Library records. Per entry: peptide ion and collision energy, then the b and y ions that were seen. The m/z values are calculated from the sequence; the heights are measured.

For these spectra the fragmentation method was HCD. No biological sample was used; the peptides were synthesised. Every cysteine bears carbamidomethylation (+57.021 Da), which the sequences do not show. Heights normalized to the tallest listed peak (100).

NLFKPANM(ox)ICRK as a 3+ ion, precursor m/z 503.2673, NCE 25
147.113 / 2 [y1+]; 228.134 / 15 [b2+]; 232.126 / 1 [y3++]; 303.214 / 1 [y2+]; 362.186 / 2 [y5++]; 375.203 / 5 [b3+]; 393.219 / 1 [b7++]; 419.207 / 1 [y6++]; 454.726 / 1 [y7++]; 463.245 / 6 [y3+]
466.737 / 2 [b8++]; 567.300 / 20 [y9++]; 576.329 / 3 [y4+]; 640.834 / 100 [y10++]; 671.388 / 1 [b6+]; 697.376 / 7 [y11++]; 723.364 / 1 [y5+]; 785.430 / 1 [b7+]; 837.407 / 1 [y6+]; 908.444 / 1 [y7+]
932.466 / 1 [b8+]; 1005.497 / 7 [y8+]

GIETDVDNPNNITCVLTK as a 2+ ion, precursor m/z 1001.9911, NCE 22
147.113 / 6 [y1+]; 171.113 / 5 [b2+]; 248.160 / 18 [y2+]; 300.155 / 5 [b3+]; 361.245 / 28 [y3+]; 401.203 / 5 [b4+]; 460.313 / 8 [y4+]; 516.230 / 13 [b5+]; 580.311 / 2 [y10++]; 615.298 / 25 [b6+]
620.344 / 14 [y5+]; 637.332 / 1 [y11++]; 721.391 / 32 [y6+]; 730.325 / 14 [b7+]; 744.380 / 3 [y13++]; 801.893 / 3 [y14++]; 834.475 / 9 [y7+]; 844.368 / 26 [b8+]; 852.417 / 21 [y15++]; 916.938 / 18 [y16++]
941.421 / 2 [b9+]; 948.518 / 7 [y8+]; 1055.464 / 2 [b10+]; 1062.561 / 7 [y9+]; 1159.614 / 100 [y10+]; 1169.507 / 3 [b11+]; 1273.657 / 30 [y11+]; 1282.591 / 10 [b12+]; 1383.639 / 3 [b13+]; 1388.684 / 44 [y12+]
1487.752 / 13 [y13+]; 1543.669 / 2 [b14+]; 1602.779 / 8 [y14+]; 1642.738 / 8 [b15+]; 1703.827 / 3 [y15+]; 1755.822 / 5 [b16+]; 1856.870 / 2 [b17+]

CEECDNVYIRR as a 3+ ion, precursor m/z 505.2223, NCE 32
175.119 / 17 [y1+]; 222.656 / 1 [y3++]; 290.081 / 14 [b2+]; 304.187 / 5 [y4++]; 331.220 / 1 [y2+]; 353.722 / 4 [y5++]; 410.743 / 52 [y6++]; 419.123 / 4 [b3+]; 444.304 / 3 [y3+]; 468.257 / 23 [y7++]
548.272 / 54 [y8++]; 607.367 / 5 [y4+]; 612.793 / 100 [y9++]; 677.314 / 42 [y10++]; 694.181 / 1 [b5+]; 706.436 / 1 [y5+]

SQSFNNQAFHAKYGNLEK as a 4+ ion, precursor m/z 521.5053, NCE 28
147.113 / 11 [y1+]; 216.098 / 73 [b2+]; 276.155 / 5 [y2+]; 303.130 / 11 [b3+]; 362.187 / 2 [y6++]; 389.239 / 1 [y3+]; 402.880 / 1 [y10+++]; 426.235 / 3 [y7++]; 426.559 / 1 [y11+++]; 450.198 / 2 [b4+]
461.753 / 6 [y8++]; 469.246 / 1 [y12+++]; 503.282 / 2 [y4+]; 507.260 / 4 [y13+++]; 530.283 / 29 [y9++]; 545.274 / 12 [y14+++]; 560.304 / 14 [y5+]; 564.241 / 5 [b5+]; 594.297 / 15 [y15+++]; 603.817 / 41 [y10++]
623.308 / 39 [y16+++]; 639.336 / 84 [y11++]; 678.284 / 1 [b6+]; 703.365 / 23 [y12++]; 723.367 / 21 [y6+]; 760.386 / 43 [y13++]; 817.408 / 100 [y14++]; 851.462 / 9 [y7+]; 890.942 / 3 [y15++]; 922.499 / 14 [y8+]
1059.558 / 4 [y9+]; 1206.627 / 2 [y10+]

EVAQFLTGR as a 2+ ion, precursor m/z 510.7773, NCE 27
175.119 / 2 [y1+]; 223.640 / 1 [y4++]; 229.118 / 25 [b2+]; 232.140 / 16 [y2+]; 297.174 / 1 [y5++]; 300.155 / 5 [b3+]; 333.188 / 42 [y3+]; 361.203 / 6 [y6++]; 396.722 / 7 [y7++]; 428.214 / 4 [b4+]
446.272 / 56 [y4+]; 575.282 / 2 [b5+]; 593.341 / 100 [y5+]; 688.366 / 1 [b6+]; 721.399 / 31 [y6+]; 792.436 / 75 [y7+]; 891.505 / 1 [y8+]

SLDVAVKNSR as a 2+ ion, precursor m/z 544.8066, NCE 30
175.119 / 6 [y1+]; 201.123 / 28 [b2+]; 262.151 / 4 [y2+]; 302.182 / 1 [y5++]; 316.150 / 77 [b3+]; 337.701 / 12 [y6++]; 376.194 / 16 [y3+]; 387.235 / 49 [y7++]; 415.219 / 12 [b4+]; 444.749 / 55 [y8++]
486.256 / 16 [b5+]; 501.291 / 11 [y9++]; 504.289 / 41 [y4+]; 585.324 / 3 [b6+]; 603.357 / 49 [y5+]; 674.394 / 100 [y6+]; 773.463 / 25 [y7+]; 888.490 / 69 [y8+]

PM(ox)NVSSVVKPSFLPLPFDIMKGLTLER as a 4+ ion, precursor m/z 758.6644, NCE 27
175.119 / 11 [y1+]; 245.095 / 33 [b2+]; 304.162 / 3 [y2+]; 359.138 / 13 [b3+]; 408.751 / 11 [y7++]; 417.246 / 9 [y3+]; 458.207 / 38 [b4+]; 473.927 / 2 [y12+++]; 474.271 / 9 [y8++]; 479.755 / 3 [b9++]
518.293 / 6 [y4+]; 528.281 / 9 [b10++]; 530.813 / 16 [y9++]; 543.973 / 9 [y14+++]; 545.239 / 11 [b5+]; 571.797 / 3 [b11++]; 588.326 / 4 [y10++]; 632.271 / 5 [b6+]; 645.332 / 6 [b12++]; 688.399 / 49 [y6+]
692.052 / 75 [y18+++]; 701.874 / 23 [b13++]; 710.387 / 50 [y12++]; 731.339 / 27 [b7+]; 750.400 / 26 [b14++]; 766.929 / 5 [y13++]; 767.773 / 6 [y20+++]; 806.942 / 17 [b15++]; 815.455 / 100 [y14++]; 829.806 / 7 [y22+++]
830.408 / 58 [b8+]; 858.817 / 29 [y23+++]; 871.997 / 15 [y15++]; 891.840 / 11 [y24+++]; 929.854 / 29 [y25+++]; 945.531 / 14 [y16++]; 947.534 / 9 [y8+]; 958.503 / 13 [b9+]; 978.866 / 7 [y26+++]; 986.516 / 11 [b18++]
989.048 / 9 [y17++]; 1037.574 / 90 [y18++]; 1043.058 / 4 [b19++]; 1060.618 / 3 [y9+]; 1151.156 / 3 [y20++]; 1419.766 / 6 [y12+]; 1629.903 / 3 [y14+]

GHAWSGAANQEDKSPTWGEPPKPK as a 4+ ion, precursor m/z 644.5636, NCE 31
147.113 / 4 [y1+]; 244.166 / 19 [y2+]; 266.125 / 1 [b3+]; 283.687 / 43 [y5++]; 334.151 / 2 [b7++]; 369.670 / 3 [b8++]; 372.261 / 3 [y3+]; 376.719 / 2 [y7++]; 426.691 / 6 [b9++]; 452.204 / 2 [b4+]
469.313 / 14 [y4+]; 469.758 / 7 [y8++]; 490.720 / 4 [b10++]; 539.236 / 10 [b5+]; 555.242 / 2 [b11++]; 566.366 / 100 [y5+]; 568.809 / 2 [y10++]; 596.258 / 7 [b6+]; 667.295 / 17 [b7+]; 695.409 / 4 [y6+]
720.319 / 12 [b14++]; 733.886 / 4 [y13++]; 738.332 / 16 [b8+]; 752.430 / 31 [y7+]; 810.380 / 12 [b23+++]; 819.369 / 16 [b16++]; 852.375 / 5 [b9+]; 862.436 / 3 [y15++]; 912.408 / 3 [b17++]; 919.458 / 3 [y16++]
938.509 / 8 [y8+]; 940.919 / 2 [b18++]; 980.433 / 3 [b10+]; 1005.440 / 4 [b19++]; 1109.476 / 2 [b11+]; 1136.610 / 4 [y10+]

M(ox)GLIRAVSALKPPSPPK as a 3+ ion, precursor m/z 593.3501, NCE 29
147.113 / 6 [y1+]; 171.113 / 2 [y3++]; 205.064 / 3 [b2+]; 244.166 / 16 [y2+]; 263.155 / 1 [y5++]; 311.682 / 29 [y6++]; 318.148 / 6 [b3+]; 329.689 / 5 [b6++]; 341.218 / 34 [y3+]; 375.729 / 6 [y7++]
379.223 / 5 [b7++]; 422.739 / 6 [b8++]; 428.250 / 4 [y4+]; 431.232 / 1 [b4+]; 432.271 / 1 [y8++]; 458.258 / 5 [b9++]; 467.790 / 2 [y9++]; 511.306 / 5 [y10++]; 514.800 / 1 [b10++]; 525.303 / 9 [y5+]
578.847 / 2 [b11++]; 596.358 / 2 [y12++]; 622.356 / 100 [y6+]; 627.374 / 8 [b12++]; 658.370 / 4 [b6+]; 674.409 / 3 [y13++]; 719.416 / 26 [b14++]; 730.951 / 8 [y14++]; 750.451 / 15 [y7+]; 757.439 / 6 [b7+]
767.942 / 6 [b15++]; 816.004 / 8 [y16++]; 844.471 / 4 [b8+]; 863.535 / 5 [y8+]; 915.508 / 20 [b9+]; 934.572 / 4 [y9+]; 1021.604 / 7 [y10+]; 1028.592 / 38 [b10+]; 1156.687 / 10 [b11+]

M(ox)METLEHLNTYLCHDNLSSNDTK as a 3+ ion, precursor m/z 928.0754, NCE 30
147.113 / 35 [y1+]; 248.160 / 100 [y2+]; 279.083 / 45 [b2+]; 363.187 / 15 [y3+]; 408.126 / 21 [b3+]; 509.173 / 13 [b4+]; 565.757 / 12 [y10++]; 651.294 / 61 [y6+]; 878.421 / 45 [y8+]; 891.392 / 42 [y15++]
947.934 / 14 [y16++]; 993.448 / 37 [y9+]; 1016.463 / 40 [y17++]; 1080.984 / 16 [y18++]; 1130.507 / 24 [y10+]; 1137.526 / 14 [y19++]; 1188.050 / 13 [y20++]; 1290.538 / 15 [y11+]